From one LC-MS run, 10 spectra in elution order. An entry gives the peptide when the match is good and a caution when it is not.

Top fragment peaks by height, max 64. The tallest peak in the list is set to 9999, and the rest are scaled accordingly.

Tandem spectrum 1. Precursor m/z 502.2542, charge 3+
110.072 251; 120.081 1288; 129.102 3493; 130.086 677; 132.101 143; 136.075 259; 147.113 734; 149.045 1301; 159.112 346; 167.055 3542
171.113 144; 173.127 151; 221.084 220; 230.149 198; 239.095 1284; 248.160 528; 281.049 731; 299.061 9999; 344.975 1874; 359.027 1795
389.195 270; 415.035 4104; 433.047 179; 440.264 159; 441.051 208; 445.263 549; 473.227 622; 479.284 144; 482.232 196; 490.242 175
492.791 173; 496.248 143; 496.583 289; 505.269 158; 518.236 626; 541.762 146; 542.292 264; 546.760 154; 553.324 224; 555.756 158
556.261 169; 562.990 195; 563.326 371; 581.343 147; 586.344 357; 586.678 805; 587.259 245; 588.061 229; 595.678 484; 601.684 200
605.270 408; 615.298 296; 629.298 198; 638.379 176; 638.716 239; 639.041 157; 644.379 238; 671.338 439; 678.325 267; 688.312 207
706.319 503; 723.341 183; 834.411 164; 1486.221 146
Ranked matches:
* RTMESTKEFFTK (99%)
Intensity explained: 27%
Protein match: UDP-N-acetylhexosamine pyrophosphorylase (UAP1, Q16222)
Protein positions: 169-180
Stretches of unproven order: R1-M3
Peak identities: y(1)-H2O at 129.102; F immonium at 120.081; y(1) at 147.113; y(1)-NH3 at 130.086; b(4) at 518.236; b(8)-H2O++ at 473.227; y(2) at 248.160; b(6) at 706.319; y(5) at 671.338; b(5) at 605.270; y(10)-H2O++ at 615.298; b(3) at 389.195; a(6) at 678.325; y(4) at 542.292; b(5)-H2O at 587.259; b(6)-H2O at 688.312; y(2)-H2O at 230.149; b(10)++ at 629.298; b(8)++ at 482.232; a(4) at 490.242; b(7) at 834.411; b(9)-H2O++ at 546.760; prec-H2O+++ at 496.248

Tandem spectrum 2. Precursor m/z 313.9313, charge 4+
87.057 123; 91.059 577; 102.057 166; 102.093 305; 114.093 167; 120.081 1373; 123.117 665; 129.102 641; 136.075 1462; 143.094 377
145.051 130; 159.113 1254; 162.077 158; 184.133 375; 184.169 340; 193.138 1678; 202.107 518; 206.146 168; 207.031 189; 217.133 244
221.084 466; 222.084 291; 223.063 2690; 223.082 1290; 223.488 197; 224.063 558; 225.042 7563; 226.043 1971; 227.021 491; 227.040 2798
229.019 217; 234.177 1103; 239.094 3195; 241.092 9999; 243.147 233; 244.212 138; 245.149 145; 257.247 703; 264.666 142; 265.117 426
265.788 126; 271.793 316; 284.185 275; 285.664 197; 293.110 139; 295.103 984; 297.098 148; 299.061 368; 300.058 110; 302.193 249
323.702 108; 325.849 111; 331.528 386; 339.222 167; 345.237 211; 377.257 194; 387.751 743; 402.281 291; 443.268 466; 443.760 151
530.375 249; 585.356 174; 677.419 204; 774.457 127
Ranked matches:
* SVYEPFKVRK (90%)
Intensity explained: 13%
Protein match: Zinc finger protein 532 (ZNF532, Q9HCE3)
Protein positions: 213-222
Stretches of unproven order: S1-E4, V8-K10
Peak identities: Y immonium at 136.075; F immonium at 120.081; a(2) at 159.113; y(6)++ at 387.751; y(1)-H2O at 129.102; y(7)-H2O++ at 443.268; y(3) at 402.281; y(4) at 530.375; y(5)++ at 339.222; E immonium at 102.057; y(7)-NH3++ at 443.760

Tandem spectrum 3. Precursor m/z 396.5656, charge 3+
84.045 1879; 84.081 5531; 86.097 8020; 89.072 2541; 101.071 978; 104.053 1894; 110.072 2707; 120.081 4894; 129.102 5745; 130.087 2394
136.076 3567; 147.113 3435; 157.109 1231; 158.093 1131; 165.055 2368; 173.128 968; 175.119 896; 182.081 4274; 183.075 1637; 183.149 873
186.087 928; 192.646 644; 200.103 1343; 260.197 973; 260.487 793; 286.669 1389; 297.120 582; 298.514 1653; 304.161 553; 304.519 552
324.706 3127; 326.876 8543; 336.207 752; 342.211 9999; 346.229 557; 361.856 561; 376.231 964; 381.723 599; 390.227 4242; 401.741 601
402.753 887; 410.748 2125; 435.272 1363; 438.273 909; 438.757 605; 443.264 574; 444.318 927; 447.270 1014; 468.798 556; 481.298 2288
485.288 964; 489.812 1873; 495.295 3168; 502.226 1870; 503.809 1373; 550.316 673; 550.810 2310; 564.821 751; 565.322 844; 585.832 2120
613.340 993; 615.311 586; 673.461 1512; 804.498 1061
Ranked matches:
* RRVPRMPIY (85%)
Intensity explained: 25%
Protein match: Paladin (PALD1, Q9ULE6)
Protein positions: 507-515
Stretches of unproven order: V3-P7
Peak identities: L/I immonium at 86.097; y(1) at 182.081; b(6)-NH3++ at 390.227; Y immonium at 136.076; b(8)-NH3++ at 495.295; b(5)-NH3++ at 324.706; M immonium at 104.053; b(8)++ at 503.809; b(2)++ at 157.109; b(7)++ at 447.270; b(7)-NH3++ at 438.757

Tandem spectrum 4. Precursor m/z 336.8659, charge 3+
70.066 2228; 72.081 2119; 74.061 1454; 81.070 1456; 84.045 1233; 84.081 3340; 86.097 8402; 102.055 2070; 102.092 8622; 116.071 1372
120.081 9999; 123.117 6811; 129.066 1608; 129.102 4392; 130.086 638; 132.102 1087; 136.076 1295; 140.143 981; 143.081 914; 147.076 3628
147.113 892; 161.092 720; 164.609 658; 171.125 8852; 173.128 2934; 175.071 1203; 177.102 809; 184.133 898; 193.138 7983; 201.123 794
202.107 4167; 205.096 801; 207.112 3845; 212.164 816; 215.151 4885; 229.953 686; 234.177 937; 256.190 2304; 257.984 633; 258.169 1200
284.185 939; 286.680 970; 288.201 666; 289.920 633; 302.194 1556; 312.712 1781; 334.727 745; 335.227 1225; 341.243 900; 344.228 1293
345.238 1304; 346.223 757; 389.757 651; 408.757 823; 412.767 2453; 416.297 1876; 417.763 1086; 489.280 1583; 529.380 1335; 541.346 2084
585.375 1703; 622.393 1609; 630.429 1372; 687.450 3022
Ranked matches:
* SSFGTILRK (99%)
Intensity explained: 32%
Protein match: Breast cancer type 2 susceptibility protein (BRCA2, P51587)
Protein positions: 661-669
Stretches of unproven order: L7-R8
Peak identities: F immonium at 120.081; L/I immonium at 86.097; y(1)-H2O at 129.102; a(2) at 147.076; K-NH3 immonium at 84.081; y(6) at 687.450; y(3) at 416.297; y(1)++ at 74.061; y(5) at 630.429; y(4) at 529.380; y(6)++ at 344.228; y(6)-H2O++ at 335.227; b(2) at 175.071; y(7)++ at 417.763; y(1) at 147.113; y(7)-H2O++ at 408.757; y(1)-NH3 at 130.086

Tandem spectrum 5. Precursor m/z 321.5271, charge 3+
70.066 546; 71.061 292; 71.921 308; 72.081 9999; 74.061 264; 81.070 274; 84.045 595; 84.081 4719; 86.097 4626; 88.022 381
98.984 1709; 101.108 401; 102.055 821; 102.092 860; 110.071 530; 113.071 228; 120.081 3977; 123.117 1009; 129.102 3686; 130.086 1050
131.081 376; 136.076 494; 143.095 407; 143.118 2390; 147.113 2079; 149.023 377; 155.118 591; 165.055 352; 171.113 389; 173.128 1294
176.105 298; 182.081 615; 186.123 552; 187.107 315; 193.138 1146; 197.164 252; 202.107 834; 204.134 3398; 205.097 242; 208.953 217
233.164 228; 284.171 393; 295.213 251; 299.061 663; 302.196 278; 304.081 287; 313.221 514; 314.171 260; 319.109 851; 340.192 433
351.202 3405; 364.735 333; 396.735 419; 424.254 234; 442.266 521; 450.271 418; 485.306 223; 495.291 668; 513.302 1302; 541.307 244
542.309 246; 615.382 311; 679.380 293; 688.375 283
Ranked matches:
* KALEAVFGK (99%)
Intensity explained: 72%
Protein match: RNA-binding motif protein, X chromosome (RBMX, P38159)
Protein positions: 22-30
Stretches of unproven order: K1-L3
Peak identities: V immonium at 72.081; K-NH3 immonium at 84.081; L/I immonium at 86.097; F immonium at 120.081; y(1)-H2O at 129.102; y(3) at 351.202; y(2) at 204.134; internal-AV-CO at 143.118; y(1) at 147.113; b(5) at 513.302; y(1)-NH3 at 130.086; E immonium at 102.055; b(5)-H2O at 495.291; E-H2O immonium at 84.045; y(2)-H2O at 186.123; b(4) at 442.266; b(3) at 313.221; y(4) at 450.271; a(1) at 101.108; internal-AV at 171.113; y(2)-NH3 at 187.107; y(3)++ at 176.105; y(1)++ at 74.061; internal-ALE at 314.171; b(3)-H2O at 295.213; internal-FG at 205.097; b(4)-H2O at 424.254; a(5) at 485.306

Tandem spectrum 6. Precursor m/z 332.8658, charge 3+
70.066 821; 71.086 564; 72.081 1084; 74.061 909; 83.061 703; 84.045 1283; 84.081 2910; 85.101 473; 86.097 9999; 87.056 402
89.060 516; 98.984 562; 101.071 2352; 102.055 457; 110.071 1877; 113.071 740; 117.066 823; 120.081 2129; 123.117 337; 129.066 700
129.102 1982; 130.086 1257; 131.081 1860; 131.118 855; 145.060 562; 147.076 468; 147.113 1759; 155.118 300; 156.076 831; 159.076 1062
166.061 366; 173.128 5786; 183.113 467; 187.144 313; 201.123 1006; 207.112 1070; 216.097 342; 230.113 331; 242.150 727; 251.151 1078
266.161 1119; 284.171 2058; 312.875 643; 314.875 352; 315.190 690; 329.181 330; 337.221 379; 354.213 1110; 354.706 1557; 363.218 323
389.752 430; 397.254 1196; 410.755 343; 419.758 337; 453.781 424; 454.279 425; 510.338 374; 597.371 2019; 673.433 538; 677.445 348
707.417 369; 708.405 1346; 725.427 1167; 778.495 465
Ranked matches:
* ASLQSIIHK (99%)
Intensity explained: 71%
Protein match: WW domain-containing adapter protein with coiled-coil (WAC, Q9BTA9)
Protein positions: 397-405
Stretches of unproven order: A1-S2
Peak identities: L/I immonium at 86.097; internal-SL-CO at 173.128; K-NH3 immonium at 84.081; Q immonium at 101.071; y(2) at 284.171; y(5) at 597.371; y(1)-H2O at 129.102; H immonium at 110.071; a(2) at 131.081; y(1) at 147.113; y(6)-NH3++ at 354.706; y(6)-NH3 at 708.405; Q-NH3 immonium at 84.045; y(1)-NH3 at 130.086; y(3) at 397.254; y(6) at 725.427; y(2)-H2O at 266.161; y(6)-H2O++ at 354.213; internal-IH at 251.151; b(2) at 159.076; internal-SL at 201.123; y(1)++ at 74.061; internal-LQ at 242.150; internal-SL-H2O at 183.113; y(4) at 510.338; y(6)-H2O at 707.417; y(7)-H2O++ at 410.755; internal-QS at 216.097; y(7)++ at 419.758; internal-SLQ at 329.181; y(6)++ at 363.218

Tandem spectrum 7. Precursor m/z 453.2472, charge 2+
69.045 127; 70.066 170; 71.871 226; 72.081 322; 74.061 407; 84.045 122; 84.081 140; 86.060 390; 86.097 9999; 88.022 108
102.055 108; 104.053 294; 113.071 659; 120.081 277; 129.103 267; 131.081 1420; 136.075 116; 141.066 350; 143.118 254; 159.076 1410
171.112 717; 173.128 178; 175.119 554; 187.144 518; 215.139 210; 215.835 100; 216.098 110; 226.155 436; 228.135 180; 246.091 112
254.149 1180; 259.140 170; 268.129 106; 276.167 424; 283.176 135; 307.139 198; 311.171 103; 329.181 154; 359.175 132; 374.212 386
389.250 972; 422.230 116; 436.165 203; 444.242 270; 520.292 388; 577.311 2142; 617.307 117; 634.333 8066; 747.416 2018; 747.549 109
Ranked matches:
* GTLGGMLTR (99%)
Intensity explained: 87%
Protein match: Proteasome subunit beta type-9 (PSMB9, P28065)
Protein positions: 133-141
Stretches of unproven order: G1-T2
Peak identities: L/I immonium at 86.097; y(6) at 634.333; y(5) at 577.311; y(7) at 747.416; a(2) at 131.081; b(2) at 159.076; b(3)-H2O at 254.149; y(3) at 389.250; internal-LG at 171.112; y(1) at 175.119; internal-TL-CO at 187.144; y(2) at 276.167; T immonium at 74.061; y(4) at 520.292; y(7)++ at 374.212; b(2)-H2O at 141.066; M immonium at 104.053; prec-H2O++ at 444.242; internal-LG-CO at 143.118; internal-TL at 215.139; internal-LGG at 228.135; y(2)-NH3 at 259.140; b(4) at 329.181; internal-LGGM at 359.175; y(6)-NH3 at 617.307; internal-GGM at 246.091; b(4)-H2O at 311.171

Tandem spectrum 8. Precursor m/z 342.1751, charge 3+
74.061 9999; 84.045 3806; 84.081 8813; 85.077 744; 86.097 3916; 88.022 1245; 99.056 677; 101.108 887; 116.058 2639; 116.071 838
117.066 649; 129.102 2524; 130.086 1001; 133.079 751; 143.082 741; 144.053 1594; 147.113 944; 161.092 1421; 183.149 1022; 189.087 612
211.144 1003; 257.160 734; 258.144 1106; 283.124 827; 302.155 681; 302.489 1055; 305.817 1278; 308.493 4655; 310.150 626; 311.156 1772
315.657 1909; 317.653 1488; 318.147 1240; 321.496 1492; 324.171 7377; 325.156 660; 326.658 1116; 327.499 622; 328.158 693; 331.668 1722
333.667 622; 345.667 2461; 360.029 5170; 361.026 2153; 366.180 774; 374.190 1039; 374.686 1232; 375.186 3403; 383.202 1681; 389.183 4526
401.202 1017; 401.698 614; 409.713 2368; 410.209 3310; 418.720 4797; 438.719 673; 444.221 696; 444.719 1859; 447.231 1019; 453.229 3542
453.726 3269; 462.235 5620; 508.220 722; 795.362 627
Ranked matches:
* AAFFNTPEK (65%)
Peak identities: y(1)++ at 74.061; K-NH3 immonium at 84.081; E-H2O immonium at 84.045; y(1)-H2O at 129.102; y(2)-H2O at 258.144; y(1)-NH3 at 130.086; y(1) at 147.113; K immonium at 101.108; b(2) at 143.082

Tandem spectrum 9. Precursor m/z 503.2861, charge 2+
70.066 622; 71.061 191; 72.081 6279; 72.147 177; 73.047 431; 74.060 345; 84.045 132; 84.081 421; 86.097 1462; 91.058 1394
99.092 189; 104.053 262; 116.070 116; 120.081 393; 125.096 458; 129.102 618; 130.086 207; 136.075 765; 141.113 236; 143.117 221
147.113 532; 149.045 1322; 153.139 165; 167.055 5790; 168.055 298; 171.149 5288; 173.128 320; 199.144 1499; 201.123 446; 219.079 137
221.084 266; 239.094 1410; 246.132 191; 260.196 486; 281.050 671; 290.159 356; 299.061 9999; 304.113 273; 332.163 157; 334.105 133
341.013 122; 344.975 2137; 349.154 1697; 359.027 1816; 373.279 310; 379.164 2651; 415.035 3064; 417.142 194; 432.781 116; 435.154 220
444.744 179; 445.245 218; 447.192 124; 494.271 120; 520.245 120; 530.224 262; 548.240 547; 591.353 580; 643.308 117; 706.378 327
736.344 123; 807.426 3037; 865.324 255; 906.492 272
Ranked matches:
* VVTDSMLIK (99%)
Intensity explained: 37%
Protein match: Solute carrier family 67 member A1 (SLC67A1, Q96BI1)
Protein positions: 347-355
Stretches of unproven order: S5-M6
Peak identities: V immonium at 72.081; a(2) at 171.149; y(7) at 807.426; b(2) at 199.144; L/I immonium at 86.097; y(1)-H2O at 129.102; y(5) at 591.353; y(1) at 147.113; y(2) at 260.196; K-NH3 immonium at 84.081; T immonium at 74.060; y(6) at 706.378; y(3) at 373.279; internal-TDS at 304.113; y(8) at 906.492; M immonium at 104.053; internal-TDSM at 435.154; internal-SMLI at 445.245; y(1)-NH3 at 130.086; y(8)-H2O++ at 444.744; internal-SML at 332.163; internal-DSM at 334.105; internal-DSML at 447.192

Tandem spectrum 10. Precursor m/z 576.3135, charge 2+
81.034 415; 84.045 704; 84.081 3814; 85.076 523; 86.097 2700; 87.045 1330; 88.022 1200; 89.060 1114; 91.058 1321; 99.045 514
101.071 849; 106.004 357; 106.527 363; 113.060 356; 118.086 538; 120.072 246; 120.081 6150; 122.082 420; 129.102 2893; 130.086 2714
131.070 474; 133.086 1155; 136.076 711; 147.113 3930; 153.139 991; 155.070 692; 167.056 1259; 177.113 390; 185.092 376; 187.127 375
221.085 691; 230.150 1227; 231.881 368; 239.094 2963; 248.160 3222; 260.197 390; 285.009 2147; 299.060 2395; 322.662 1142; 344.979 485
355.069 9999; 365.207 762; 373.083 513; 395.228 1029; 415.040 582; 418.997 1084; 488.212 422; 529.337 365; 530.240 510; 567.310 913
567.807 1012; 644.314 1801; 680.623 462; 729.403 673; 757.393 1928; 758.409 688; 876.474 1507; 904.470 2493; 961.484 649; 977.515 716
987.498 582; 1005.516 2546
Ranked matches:
* (pyro)-QTFQRIFTK (98%)
Intensity explained: 53%
Protein match: Protein transport protein Sec23B (SEC23B, Q15437)
Protein positions: 386-394
Stretches of unproven order: Q1-Q4
Peak identities: F immonium at 120.081; y(1) at 147.113; K-NH3 immonium at 84.081; y(2) at 248.160; y(1)-H2O at 129.102; y(1)-NH3 at 130.086; L/I immonium at 86.097; b(8) at 1005.516; b(7) at 904.470; b(6) at 757.393; b(5) at 644.314; a(7) at 876.474; y(2)-H2O at 230.150; b(5)++ at 322.662; y(3) at 395.228; prec-NH3++ at 567.807; prec-H2O++ at 567.310; Q immonium at 101.071; a(8) at 977.515; a(1) at 84.045; a(6) at 729.403; b(8)-H2O at 987.498; b(4) at 488.212; a(2) at 185.092

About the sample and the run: The analysed material came from Homo sapiens. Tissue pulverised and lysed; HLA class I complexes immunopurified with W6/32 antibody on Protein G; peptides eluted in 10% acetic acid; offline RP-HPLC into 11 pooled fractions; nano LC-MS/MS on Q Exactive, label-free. Conditions of this sample: material: kidney tumour tissue; clinical group: renal cell carcinoma; extract: HLA class I immunopeptides (W6/32 immunoprecipitation); fraction: 2. The peptides were not produced by a protease digestion step. Note that the instrument was Q Exactive HF.